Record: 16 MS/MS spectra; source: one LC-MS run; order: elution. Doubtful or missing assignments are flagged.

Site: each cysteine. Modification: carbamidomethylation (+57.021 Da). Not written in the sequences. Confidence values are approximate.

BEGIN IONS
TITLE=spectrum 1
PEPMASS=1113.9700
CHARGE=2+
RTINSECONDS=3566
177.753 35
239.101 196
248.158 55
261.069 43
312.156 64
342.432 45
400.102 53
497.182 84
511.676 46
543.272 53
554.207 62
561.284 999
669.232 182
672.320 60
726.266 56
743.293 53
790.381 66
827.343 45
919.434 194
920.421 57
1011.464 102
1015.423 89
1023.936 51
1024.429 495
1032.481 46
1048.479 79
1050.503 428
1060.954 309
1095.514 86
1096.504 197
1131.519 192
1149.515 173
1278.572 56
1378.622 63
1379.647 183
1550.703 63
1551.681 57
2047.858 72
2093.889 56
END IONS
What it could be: {"[+43.0058]-M[+15.9949]LDEEGDTQTEETQPSETK": 0.90}
Modifications: carbamylation on the N-terminus and oxidation on M1 | Calculated mass: 2225.9118 Da | Mass error: +6.1 ppm | Intensity explained: 38% | Backbone bonds with an ion: 8 of 18 | Organism: Homo sapiens
Fragment matches: 248.16 (y2), 543.27 (y5-H2O), 561.28 (y5), 672.32 (y6-NH3), 790.38 (y7), 919.43 (y8), 1048.48 (y9), 1131.52 (y10-H2O), 1149.52 (y10), 1378.62 (y12), 1550.70 (y14)

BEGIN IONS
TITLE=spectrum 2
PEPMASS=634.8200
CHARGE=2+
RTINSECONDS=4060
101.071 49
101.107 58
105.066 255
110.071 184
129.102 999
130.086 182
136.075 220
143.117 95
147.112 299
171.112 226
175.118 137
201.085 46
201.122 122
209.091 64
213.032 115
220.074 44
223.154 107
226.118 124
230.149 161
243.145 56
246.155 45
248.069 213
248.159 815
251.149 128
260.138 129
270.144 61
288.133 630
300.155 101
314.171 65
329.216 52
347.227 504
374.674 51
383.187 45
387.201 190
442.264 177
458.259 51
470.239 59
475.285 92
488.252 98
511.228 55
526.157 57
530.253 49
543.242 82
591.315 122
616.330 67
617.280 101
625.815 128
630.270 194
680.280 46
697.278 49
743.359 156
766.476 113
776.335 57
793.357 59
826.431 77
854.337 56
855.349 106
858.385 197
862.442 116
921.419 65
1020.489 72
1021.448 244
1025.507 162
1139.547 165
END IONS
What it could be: {"KNYCNIQVTK selected as M+1": 0.90}
Modifications: only the fixed ones | Calculated mass: 1266.6391 Da | Intensity explained: 49% | Backbone bonds with an ion: 8 of 9 | Organism: Homo sapiens
Fragment matches: 101.07 (immonium Q), 101.11 (a1), 129.10 (y1-H2O), 130.09 (y1-NH3), 136.08 (immonium Y), 147.11 (y1), 226.12 (b2-NH3), 230.15 (y2-H2O), 243.15 (b2), 248.16 (y2), 329.22 (y3-H2O), 347.23 (y3), 442.26 (int. IQVT), 458.26 (y4-NH3), 475.29 (y4), 625.82 (precursor-NH3^2), 680.28 (b5), 776.34 (b6-NH3), 793.36 (b6), 862.44 (y7), 921.42 (b7), 1020.49 (b8), 1025.51 (y8), 1139.55 (y9)

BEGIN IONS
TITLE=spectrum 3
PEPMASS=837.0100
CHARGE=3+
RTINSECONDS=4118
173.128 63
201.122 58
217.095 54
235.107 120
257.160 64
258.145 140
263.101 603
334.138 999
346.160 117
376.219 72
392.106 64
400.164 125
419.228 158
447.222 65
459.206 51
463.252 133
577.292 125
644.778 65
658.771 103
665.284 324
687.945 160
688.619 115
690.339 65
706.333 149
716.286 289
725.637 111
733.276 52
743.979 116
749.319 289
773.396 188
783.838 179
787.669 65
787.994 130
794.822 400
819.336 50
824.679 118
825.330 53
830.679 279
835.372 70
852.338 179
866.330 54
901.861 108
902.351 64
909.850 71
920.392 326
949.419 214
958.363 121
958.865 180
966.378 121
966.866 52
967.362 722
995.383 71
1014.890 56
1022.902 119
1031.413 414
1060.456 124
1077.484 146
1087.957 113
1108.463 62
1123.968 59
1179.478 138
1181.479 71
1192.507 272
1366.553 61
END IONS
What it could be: {"FDALKDDDSGDHDQNEENSTQK selected as M+1": 0.90}
Modifications: none | Calculated mass: 2507.0320 Da | Intensity explained: 78% | Backbone bonds with an ion: 17 of 21 | Organism: Homo sapiens
Fragment matches: 235.11 (a2), 257.16 (y2-H2O), 258.15 (y2-NH3), 263.10 (b2), 334.14 (b3), 376.22 (y3), 419.23 (a4), 447.22 (b4), 463.25 (y4), 577.29 (y5), 658.77 (b12^2), 665.28 (y11^2), 690.34 (b6), 706.33 (y6), 716.29 (b13^2), 725.64 (y19^3), 749.32 (y20^3), 794.82 (y14^2), 830.68 (precursor-H2O^3), 835.37 (y7), 852.34 (y15^2), 901.86 (b16^2), 909.85 (y16^2), 920.39 (b8), 949.42 (y8), 958.36 (y17-H2O^2), 958.87 (y17-NH3^2), 966.38 (b17^2), 967.36 (y17^2), 1014.89 (b18-NH3^2), 1022.90 (y18-NH3^2), 1031.41 (y18^2), 1060.46 (y9-NH3), 1077.48 (y9), 1087.96 (y19^2), 1179.48 (b11), 1181.48 (b21^2), 1192.51 (y10)

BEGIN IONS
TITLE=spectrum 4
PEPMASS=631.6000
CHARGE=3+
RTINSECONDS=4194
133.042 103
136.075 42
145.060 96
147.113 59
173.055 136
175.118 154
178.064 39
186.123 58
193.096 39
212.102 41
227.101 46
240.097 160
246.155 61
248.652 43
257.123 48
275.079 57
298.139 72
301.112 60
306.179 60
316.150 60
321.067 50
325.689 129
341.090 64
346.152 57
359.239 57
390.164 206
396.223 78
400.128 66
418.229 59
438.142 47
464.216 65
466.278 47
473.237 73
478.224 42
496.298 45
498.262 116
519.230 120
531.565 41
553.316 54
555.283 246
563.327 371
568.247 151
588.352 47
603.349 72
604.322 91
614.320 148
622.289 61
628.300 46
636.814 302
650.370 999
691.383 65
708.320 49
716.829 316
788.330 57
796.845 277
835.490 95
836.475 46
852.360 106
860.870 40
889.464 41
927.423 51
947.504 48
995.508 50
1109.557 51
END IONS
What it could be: {"[+43.0058]-EQCCYNCGKPGHLAR": 0.99}
Modifications: carbamylation on the N-terminus | Calculated mass: 1891.7876 Da | Mass error: -5.0 ppm | Intensity explained: 61% | Backbone bonds with an ion: 13 of 14 | Organism: Homo sapiens
Fragment matches: 133.04 (immonium C(cam)), 136.08 (immonium Y), 145.06 (a1), 173.06 (b1), 175.12 (y1), 186.12 (int. GK), 246.16 (y2), 248.65 (y4^2), 275.08 (int. NC), 301.11 (b2), 321.07 (int. CC), 325.69 (y6^2), 346.15 (int. CGK), 359.24 (y3), 438.14 (int. CYN), 478.22 (y12^3), 496.30 (y4), 498.26 (y9^2), 531.57 (y13^3), 553.32 (y5), 555.28 (y10^2), 628.30 (y11-NH3^2), 636.81 (y11^2), 650.37 (y6), 708.32 (y12-NH3^2), 716.83 (y12^2), 788.33 (y13-NH3^2), 796.85 (y13^2), 835.49 (y8), 852.36 (y14-NH3^2), 860.87 (y14^2), 995.51 (y9), 1109.56 (y10)

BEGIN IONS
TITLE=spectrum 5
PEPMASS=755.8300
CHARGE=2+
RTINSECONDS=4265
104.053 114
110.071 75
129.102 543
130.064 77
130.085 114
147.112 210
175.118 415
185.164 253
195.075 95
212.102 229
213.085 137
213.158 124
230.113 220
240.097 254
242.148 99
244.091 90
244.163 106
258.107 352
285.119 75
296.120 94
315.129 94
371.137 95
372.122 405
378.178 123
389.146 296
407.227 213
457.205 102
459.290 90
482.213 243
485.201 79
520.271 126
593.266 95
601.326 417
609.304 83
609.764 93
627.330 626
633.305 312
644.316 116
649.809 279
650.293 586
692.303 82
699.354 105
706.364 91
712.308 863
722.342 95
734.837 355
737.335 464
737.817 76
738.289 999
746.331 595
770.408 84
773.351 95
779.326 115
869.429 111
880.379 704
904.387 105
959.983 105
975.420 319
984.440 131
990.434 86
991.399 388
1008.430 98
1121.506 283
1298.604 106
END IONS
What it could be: {"QEMLQTEGSQCAK selected as M+1": 0.90}
Modifications: only the fixed ones | Calculated mass: 1508.6599 Da | Intensity explained: 37% | Backbone bonds with an ion: 9 of 12 | Organism: Homo sapiens
Fragment matches: 104.05 (immonium M), 129.10 (y1-H2O), 130.09 (y1-NH3), 147.11 (y1), 230.11 (a2), 240.10 (b2-H2O), 258.11 (b2), 371.14 (b3-H2O), 372.12 (b3-NH3), 378.18 (y3), 389.15 (b3), 485.20 (b4-NH3), 593.27 (y5), 650.29 (y6), 746.33 (precursor-H2O^2), 779.33 (y7), 880.38 (y8), 990.43 (y9-H2O), 991.40 (y9-NH3), 1008.43 (y9)

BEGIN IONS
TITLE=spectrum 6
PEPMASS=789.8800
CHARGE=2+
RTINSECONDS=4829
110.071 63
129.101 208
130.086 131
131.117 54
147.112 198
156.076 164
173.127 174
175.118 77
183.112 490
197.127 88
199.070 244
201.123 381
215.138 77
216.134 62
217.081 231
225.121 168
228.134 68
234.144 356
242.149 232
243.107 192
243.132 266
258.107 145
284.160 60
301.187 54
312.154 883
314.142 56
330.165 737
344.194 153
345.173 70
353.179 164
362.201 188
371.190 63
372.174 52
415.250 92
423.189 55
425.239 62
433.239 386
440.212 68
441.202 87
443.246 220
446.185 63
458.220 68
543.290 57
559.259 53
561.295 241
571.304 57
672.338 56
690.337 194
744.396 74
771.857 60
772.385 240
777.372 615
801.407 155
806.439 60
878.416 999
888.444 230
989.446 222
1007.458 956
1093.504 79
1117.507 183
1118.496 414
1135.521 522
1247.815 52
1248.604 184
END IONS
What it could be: {"LSELQETSEQAQSK selected as M+1": 0.90}
Modifications: none | Calculated mass: 1576.7580 Da | Intensity explained: 84% | Backbone bonds with an ion: 12 of 13 | Organism: Homo sapiens
Fragment matches: 129.10 (y1-H2O), 130.09 (y1-NH3), 147.11 (y1), 173.13 (a2), 183.11 (b2-H2O), 199.07 (int. SE-H2O), 201.12 (b2), 215.14 (int. EL-CO), 216.13 (y2-H2O), 217.08 (int. SE), 225.12 (int. EL-H2O), 234.14 (y2), 242.15 (int. LQ), 243.13 (int. EL), 258.11 (int. QE), 312.15 (b3-H2O), 330.17 (b3), 344.19 (y3-H2O), 345.17 (y3-NH3), 353.18 (int. ELQ-H2O), 362.20 (y3), 371.19 (int. ELQ), 415.25 (a4), 425.24 (b4-H2O), 433.24 (y4), 443.25 (b4), 446.19 (int. QETS), 458.22 (int. SELQ), 543.29 (y5-H2O), 559.26 (y10-H2O^2), 561.30 (y5), 571.30 (b5), 690.34 (y6), 777.37 (y7), 878.42 (y8), 989.45 (y9-H2O), 1007.46 (y9), 1117.51 (y10-H2O), 1118.50 (y10-NH3), 1135.52 (y10), 1248.60 (y11)

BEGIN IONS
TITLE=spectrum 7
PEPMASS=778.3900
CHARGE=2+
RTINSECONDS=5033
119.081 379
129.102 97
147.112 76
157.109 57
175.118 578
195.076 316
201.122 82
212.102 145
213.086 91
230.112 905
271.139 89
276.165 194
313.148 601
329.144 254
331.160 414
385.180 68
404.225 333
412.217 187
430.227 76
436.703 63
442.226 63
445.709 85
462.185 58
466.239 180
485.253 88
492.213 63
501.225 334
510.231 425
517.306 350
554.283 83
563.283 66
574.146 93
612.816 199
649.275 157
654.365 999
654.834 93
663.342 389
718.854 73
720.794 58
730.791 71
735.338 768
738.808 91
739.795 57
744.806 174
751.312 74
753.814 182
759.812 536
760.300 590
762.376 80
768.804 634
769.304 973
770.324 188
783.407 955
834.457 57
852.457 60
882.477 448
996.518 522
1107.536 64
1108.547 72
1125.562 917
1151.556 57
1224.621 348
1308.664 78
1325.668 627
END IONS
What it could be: {"TQTVENVEHLQTR selected as M+1": 0.90}
Modifications: none | Calculated mass: 1553.7798 Da | Intensity explained: 56% | Backbone bonds with an ion: 11 of 12 | Organism: Homo sapiens
Fragment matches: 157.11 (y1-H2O), 175.12 (y1), 201.12 (int. TV), 212.10 (b2-H2O), 213.09 (b2-NH3), 230.11 (b2), 276.17 (y2), 313.15 (b3-H2O), 331.16 (b3), 404.23 (y3), 412.22 (b4-H2O), 430.23 (b4), 442.23 (int. VENV), 517.31 (y4), 554.28 (y9-H2O^2), 563.28 (y9^2), 612.82 (y10^2), 654.37 (y5), 654.83 (y11-NH3^2), 663.34 (y11^2), 718.85 (y12-NH3^2), 783.41 (y6), 882.48 (y7), 996.52 (y8), 1125.56 (y9), 1151.56 (b10), 1224.62 (y10), 1325.67 (y11)

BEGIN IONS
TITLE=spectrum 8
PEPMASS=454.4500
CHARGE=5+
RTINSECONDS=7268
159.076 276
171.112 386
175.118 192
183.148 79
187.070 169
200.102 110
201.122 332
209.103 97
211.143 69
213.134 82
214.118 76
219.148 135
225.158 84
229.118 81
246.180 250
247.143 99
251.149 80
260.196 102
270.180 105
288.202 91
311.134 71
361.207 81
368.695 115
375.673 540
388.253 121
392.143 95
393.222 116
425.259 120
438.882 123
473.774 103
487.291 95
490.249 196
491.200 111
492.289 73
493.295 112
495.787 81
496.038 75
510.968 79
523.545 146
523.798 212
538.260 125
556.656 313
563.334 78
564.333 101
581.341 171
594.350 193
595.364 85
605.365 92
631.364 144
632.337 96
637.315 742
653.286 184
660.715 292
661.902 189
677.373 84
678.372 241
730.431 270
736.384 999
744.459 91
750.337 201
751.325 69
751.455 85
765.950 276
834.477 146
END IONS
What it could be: {"TGEAQ[+0.9840]IHAHLVRPYVGIHLR": 0.90, "TGEAQIHAHLVRPYVGIHLR selected as M+1": 0.10}
Modifications: deamidation on Q5 | Calculated mass: 2267.2287 Da | Mass error: -6.6 ppm | Intensity explained: 24% | Backbone bonds with an ion: 11 of 19 | Organism: Homo sapiens
Fragment matches (top candidate): 159.08 (b2), 175.12 (y1), 213.13 (y3^2), 270.18 (int. VGI), 288.20 (y2), 425.26 (y3), 487.29 (y12^3), 510.97 (y13^3), 556.66 (y14^3), 594.35 (y15^3), 595.36 (y5), 605.37 (y10^2), 661.90 (y11^2), 730.43 (y12^2), 765.95 (y13^2), 834.48 (y14^2)

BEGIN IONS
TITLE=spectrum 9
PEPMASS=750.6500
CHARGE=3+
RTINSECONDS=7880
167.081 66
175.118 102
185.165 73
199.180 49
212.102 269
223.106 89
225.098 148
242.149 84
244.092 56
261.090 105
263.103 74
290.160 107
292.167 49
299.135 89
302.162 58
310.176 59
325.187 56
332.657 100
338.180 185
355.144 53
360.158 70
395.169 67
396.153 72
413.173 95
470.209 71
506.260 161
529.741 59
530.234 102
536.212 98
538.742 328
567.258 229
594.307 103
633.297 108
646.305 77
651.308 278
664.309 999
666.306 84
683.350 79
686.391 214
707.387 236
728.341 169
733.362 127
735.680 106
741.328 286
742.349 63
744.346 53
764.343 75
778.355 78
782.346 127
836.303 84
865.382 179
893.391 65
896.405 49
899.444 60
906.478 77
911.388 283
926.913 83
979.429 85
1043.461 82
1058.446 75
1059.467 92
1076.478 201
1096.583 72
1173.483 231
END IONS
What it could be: {"HSIPSEMEFDPNSNPPCYK selected as M+1": 0.90}
Modifications: only the fixed ones | Calculated mass: 2247.9565 Da | Intensity explained: 57% | Backbone bonds with an ion: 14 of 18 | Organism: Homo sapiens
Fragment matches: 212.10 (int. PN), 225.10 (b2), 261.09 (int. EM), 263.10 (int. FD), 292.17 (y2-H2O), 299.14 (int. PNS), 310.18 (y2), 332.66 (y5^2), 338.18 (b3), 355.14 (int. PPC), 413.17 (int. PNSN), 470.21 (y3), 530.23 (y9-NH3^2), 538.74 (y9^2), 567.26 (y4), 633.30 (b6-H2O), 651.31 (b6), 664.31 (y5), 764.34 (b7-H2O), 778.36 (y6), 782.35 (b7), 865.38 (y7), 911.39 (b8), 979.43 (y8), 1058.45 (b9), 1076.48 (y9), 1173.48 (b10)

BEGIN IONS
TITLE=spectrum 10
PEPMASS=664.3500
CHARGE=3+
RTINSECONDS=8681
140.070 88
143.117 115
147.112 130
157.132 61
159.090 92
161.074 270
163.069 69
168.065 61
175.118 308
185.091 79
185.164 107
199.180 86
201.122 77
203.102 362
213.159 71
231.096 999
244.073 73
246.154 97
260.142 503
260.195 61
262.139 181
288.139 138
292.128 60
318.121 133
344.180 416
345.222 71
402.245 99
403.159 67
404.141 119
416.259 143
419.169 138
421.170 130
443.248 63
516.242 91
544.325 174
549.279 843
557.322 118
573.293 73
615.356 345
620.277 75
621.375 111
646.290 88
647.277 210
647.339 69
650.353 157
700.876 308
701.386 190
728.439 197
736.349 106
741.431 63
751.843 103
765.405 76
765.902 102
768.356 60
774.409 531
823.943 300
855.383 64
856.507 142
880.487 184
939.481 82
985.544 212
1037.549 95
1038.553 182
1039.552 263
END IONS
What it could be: {"TEIVFTGEKEQLAQAVAR selected as M+1": 0.90}
Modifications: none | Calculated mass: 1989.0531 Da | Intensity explained: 47% | Backbone bonds with an ion: 13 of 17 | Organism: Homo sapiens
Fragment matches: 175.12 (y1), 185.16 (int. IV-CO), 203.10 (a2), 213.16 (int. IV), 231.10 (b2), 246.15 (y2), 344.18 (b3), 345.22 (y3), 416.26 (y4), 443.25 (b4), 557.32 (y10^2), 615.36 (y6), 650.35 (y12^2), 700.88 (y13^2), 728.44 (y7), 765.41 (y14-H2O^2), 765.90 (y14-NH3^2), 774.41 (y14^2), 823.94 (y15^2), 880.49 (y16^2), 985.54 (y9)

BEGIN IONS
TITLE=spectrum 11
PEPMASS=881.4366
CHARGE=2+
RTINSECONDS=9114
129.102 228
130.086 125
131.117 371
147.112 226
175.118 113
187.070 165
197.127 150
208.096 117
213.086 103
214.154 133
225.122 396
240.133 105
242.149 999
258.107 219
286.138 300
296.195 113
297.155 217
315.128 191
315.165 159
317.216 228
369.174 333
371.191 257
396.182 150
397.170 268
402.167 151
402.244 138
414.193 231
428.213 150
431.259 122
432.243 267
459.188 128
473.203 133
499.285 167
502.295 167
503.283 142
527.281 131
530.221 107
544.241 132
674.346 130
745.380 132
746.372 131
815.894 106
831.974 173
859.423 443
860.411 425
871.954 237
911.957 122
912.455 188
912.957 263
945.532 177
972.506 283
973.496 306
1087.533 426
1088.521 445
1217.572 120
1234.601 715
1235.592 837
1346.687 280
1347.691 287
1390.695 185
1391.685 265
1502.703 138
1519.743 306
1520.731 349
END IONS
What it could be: {"IQEGVFDINNEANGIK selected as M+1": 0.60, "IQEGVFDIN[+0.9840]NEANGIK": 0.15, "IQEGVFDINNEAN[+0.9840]GIK": 0.10}
Organism: Homo sapiens
Fragment matches (top candidate): 129.10 (y1-H2O), 130.09 (y1-NH3), 147.11 (y1), 187.07 (int. EG), 214.15 (a2), 225.12 (b2-NH3), 242.15 (b2), 258.11 (int. QE), 286.14 (int. EGV), 315.13 (int. QEG), 317.22 (y3), 371.19 (b3), 428.21 (b4), 431.26 (y4), 499.29 (a5), 502.30 (y5), 527.28 (b5), 674.35 (b6), 745.38 (y7), 859.42 (y8), 972.51 (y9), 1087.53 (y10), 1217.57 (y11-NH3), 1234.60 (y11), 1390.70 (y13), 1502.70 (y14-NH3), 1519.74 (y14)

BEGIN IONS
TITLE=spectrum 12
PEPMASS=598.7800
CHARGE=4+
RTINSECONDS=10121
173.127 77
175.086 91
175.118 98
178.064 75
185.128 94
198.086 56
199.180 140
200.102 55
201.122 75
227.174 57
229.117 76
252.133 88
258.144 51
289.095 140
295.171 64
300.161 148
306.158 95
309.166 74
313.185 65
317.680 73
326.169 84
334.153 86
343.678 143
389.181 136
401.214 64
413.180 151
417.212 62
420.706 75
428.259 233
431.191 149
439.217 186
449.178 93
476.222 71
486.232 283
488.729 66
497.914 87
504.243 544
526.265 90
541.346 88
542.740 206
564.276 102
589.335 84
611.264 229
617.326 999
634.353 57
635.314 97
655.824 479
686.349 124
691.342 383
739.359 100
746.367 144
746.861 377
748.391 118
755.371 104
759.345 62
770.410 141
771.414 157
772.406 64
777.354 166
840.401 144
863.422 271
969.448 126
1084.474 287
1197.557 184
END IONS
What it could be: {"[+42.0106]-M[+15.9949]YGISLCQAILDETKGDYEK": 0.99}
Modifications: acetylation on the N-terminus and oxidation on M1 | Calculated mass: 2391.0974 Da | Mass error: -2.7 ppm | Intensity explained: 33% | Backbone bonds with an ion: 10 of 19 | Organism: Homo sapiens
Fragment matches: 258.14 (y2-H2O), 313.19 (int. QAI), 420.71 (y7^2), 439.22 (y3), 476.22 (y8-H2O^2), 542.74 (y9^2), 611.26 (y5), 655.82 (y11^2), 691.34 (y12^2), 739.36 (y6), 746.37 (y13-H2O^2), 746.86 (y13-NH3^2), 755.37 (y13^2), 840.40 (y7), 969.45 (y8), 1084.47 (y9), 1197.56 (y10)

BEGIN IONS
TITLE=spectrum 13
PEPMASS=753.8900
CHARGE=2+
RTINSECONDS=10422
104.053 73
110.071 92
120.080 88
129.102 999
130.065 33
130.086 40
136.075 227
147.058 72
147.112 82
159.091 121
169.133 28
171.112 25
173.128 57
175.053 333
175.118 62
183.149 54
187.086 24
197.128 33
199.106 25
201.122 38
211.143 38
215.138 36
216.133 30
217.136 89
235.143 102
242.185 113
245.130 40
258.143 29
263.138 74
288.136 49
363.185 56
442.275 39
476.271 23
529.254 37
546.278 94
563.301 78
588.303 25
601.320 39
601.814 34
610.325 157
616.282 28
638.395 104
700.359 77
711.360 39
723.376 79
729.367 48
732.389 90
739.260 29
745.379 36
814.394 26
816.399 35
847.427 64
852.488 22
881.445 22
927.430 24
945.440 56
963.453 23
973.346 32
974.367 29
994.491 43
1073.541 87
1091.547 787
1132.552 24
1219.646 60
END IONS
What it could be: {"[+43.0058]-MIKPFFHSLSEK": 0.99}
Modifications: carbamylation on the N-terminus | Calculated mass: 1505.7701 Da | Mass error: -3.1 ppm | Intensity explained: 69% | Backbone bonds with an ion: 10 of 11 | Organism: Homo sapiens
Fragment matches: 104.05 (immonium M), 110.07 (immonium H), 120.08 (immonium F), 129.10 (y1-H2O), 130.09 (y1-NH3), 147.06 (a1), 147.11 (y1), 173.13 (int. SL-CO), 175.05 (b1), 201.12 (int. SL), 242.19 (int. IK), 245.13 (int. PF), 258.14 (y2-H2O), 288.14 (b2), 363.19 (y3), 476.27 (y4), 529.25 (int. PFFH), 546.28 (y9^2), 563.30 (y5), 601.32 (y10-H2O^2), 601.81 (y10-NH3^2), 610.33 (y10^2), 616.28 (int. PFFHS), 700.36 (y6), 729.37 (int. PFFHSL), 745.38 (precursor-NH3^2), 847.43 (y7), 994.49 (y8), 1073.54 (y9-H2O), 1091.55 (y9), 1219.65 (y10)

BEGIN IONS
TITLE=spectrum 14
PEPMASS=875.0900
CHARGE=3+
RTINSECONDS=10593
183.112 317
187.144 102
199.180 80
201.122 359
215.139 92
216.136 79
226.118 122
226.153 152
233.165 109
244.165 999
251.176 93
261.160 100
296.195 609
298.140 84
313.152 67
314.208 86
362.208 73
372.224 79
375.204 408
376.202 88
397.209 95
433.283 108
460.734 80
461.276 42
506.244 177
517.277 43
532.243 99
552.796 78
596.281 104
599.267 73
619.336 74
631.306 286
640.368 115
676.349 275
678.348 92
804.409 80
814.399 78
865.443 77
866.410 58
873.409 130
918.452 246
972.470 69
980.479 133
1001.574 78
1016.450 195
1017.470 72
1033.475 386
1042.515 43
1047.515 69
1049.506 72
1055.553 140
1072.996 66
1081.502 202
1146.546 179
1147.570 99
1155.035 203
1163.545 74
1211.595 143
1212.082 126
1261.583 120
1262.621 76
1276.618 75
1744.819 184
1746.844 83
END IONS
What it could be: {"VTLFSDSKPLGSEDIDNQGLMMPK selected as M+1": 0.90}
Modifications: none | Calculated mass: 2621.2717 Da | Intensity explained: 70% | Backbone bonds with an ion: 15 of 23 | Organism: Homo sapiens
Fragment matches: 183.11 (b2-H2O), 187.14 (int. TL-CO), 201.12 (b2), 215.14 (int. TL), 216.14 (int. SK), 226.15 (y2-H2O), 233.17 (int. LF-CO), 244.17 (y2), 261.16 (int. LF), 296.20 (b3-H2O), 314.21 (b3), 362.21 (int. TLF), 375.20 (y3), 461.28 (b4), 506.24 (y4), 599.27 (int. PLGSED), 619.34 (y5), 631.31 (y11^2), 676.35 (y6), 804.41 (y7), 918.45 (y8), 980.48 (y18^2), 1016.45 (y9-NH3), 1033.48 (y9), 1073.00 (y20-NH3^2), 1081.50 (y20^2), 1146.55 (y10), 1155.04 (y21^2), 1211.60 (y22^2), 1261.58 (y11), 1744.82 (y16)

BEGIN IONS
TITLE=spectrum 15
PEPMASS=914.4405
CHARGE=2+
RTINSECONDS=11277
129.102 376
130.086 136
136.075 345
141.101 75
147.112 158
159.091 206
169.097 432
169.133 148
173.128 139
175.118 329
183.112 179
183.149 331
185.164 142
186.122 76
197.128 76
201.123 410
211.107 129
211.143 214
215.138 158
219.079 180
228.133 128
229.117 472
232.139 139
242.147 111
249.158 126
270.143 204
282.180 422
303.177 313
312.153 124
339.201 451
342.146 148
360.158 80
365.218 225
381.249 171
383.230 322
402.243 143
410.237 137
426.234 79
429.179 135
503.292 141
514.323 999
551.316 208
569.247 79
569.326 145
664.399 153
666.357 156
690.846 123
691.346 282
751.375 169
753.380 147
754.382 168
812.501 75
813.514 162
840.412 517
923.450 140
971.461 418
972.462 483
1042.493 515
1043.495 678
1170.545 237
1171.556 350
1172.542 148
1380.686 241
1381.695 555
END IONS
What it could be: {"EVMSPLQAMSSYTVAGR selected as M+1": 0.90}
Modifications: none | Calculated mass: 1825.8703 Da | Intensity explained: 55% | Backbone bonds with an ion: 14 of 16 | Organism: Homo sapiens
Fragment matches: 136.08 (immonium Y), 175.12 (y1), 201.12 (a2), 211.11 (b2-H2O), 228.13 (int. VAG), 229.12 (b2), 232.14 (y2), 303.18 (y3), 339.20 (int. PLQ), 342.15 (b3-H2O), 360.16 (b3), 402.24 (y4), 410.24 (int. PLQA), 426.23 (int. SPLQ), 429.18 (b4-H2O), 503.29 (y5), 666.36 (y6), 690.85 (y13^2), 691.35 (y13^2 isotope), 753.38 (y7), 754.38 (y7 isotope), 840.41 (y8), 971.46 (y9), 972.46 (y9 isotope), 1042.49 (y10), 1043.50 (y10 isotope), 1170.55 (y11), 1171.56 (y11 isotope), 1380.69 (y13), 1381.70 (y13 isotope)

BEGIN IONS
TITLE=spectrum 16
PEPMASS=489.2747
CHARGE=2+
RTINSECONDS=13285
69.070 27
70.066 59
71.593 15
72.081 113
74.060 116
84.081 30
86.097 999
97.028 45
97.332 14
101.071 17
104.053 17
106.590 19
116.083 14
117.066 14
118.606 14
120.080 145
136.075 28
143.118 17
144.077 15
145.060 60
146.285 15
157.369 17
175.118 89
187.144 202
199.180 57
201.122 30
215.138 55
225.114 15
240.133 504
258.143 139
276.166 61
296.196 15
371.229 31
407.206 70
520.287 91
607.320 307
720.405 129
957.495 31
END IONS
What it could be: {"[+43.0058]-TILSLMTR": 0.99}
Modifications: carbamylation on the N-terminus | Calculated mass: 976.5376 Da | Mass error: -2.8 ppm | Intensity explained: 73% | Backbone bonds with an ion: 7 of 7 | Organism: Homo sapiens
Fragment matches: 74.06 (immonium T), 86.10 (immonium L/I), 104.05 (immonium M), 117.07 (a1), 145.06 (b1), 175.12 (y1), 201.12 (int. LS), 240.13 (b2-H2O), 258.14 (b2), 276.17 (y2), 371.23 (b3), 407.21 (y3), 520.29 (y4), 607.32 (y5), 720.41 (y6)

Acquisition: The sample originates from Homo sapiens. The study asks whether the DNA methyltransferase inhibitor decitabine (5-aza-2'-deoxycytidine) induces presentation of new HLA peptides, especially from cancer/testis antigens, in three human glioblastoma cell lines. HLA peptidomes of treated and untreated cells were analysed by LC-MS/MS alongside transcriptomes and proteomes. Sample details: material: glioblastoma cell line cells. The experiment used HCD for fragmentation.